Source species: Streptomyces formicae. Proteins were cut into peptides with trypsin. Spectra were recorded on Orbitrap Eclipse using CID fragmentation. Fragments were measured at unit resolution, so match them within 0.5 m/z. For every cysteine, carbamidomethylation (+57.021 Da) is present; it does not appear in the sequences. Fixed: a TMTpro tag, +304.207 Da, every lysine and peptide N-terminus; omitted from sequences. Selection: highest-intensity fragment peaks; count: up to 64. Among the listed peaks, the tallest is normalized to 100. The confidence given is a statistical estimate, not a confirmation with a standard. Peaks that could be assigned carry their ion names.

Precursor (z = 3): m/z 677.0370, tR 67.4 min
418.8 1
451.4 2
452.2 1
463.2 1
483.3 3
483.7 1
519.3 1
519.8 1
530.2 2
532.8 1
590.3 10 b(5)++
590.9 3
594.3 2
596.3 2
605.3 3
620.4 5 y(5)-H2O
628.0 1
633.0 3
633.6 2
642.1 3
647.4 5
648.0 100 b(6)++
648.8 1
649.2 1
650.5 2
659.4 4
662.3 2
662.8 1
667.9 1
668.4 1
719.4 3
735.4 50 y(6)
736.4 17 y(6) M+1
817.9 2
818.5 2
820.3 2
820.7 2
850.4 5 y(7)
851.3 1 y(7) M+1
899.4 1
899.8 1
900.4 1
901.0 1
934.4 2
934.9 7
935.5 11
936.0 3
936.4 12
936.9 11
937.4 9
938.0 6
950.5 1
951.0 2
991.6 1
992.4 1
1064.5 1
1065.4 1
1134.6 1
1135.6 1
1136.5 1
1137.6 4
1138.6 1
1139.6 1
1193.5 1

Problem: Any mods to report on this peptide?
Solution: None.

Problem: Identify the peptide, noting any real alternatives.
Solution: KVEVDDPWGYGR (99%)

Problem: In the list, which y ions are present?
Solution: y6 and y7.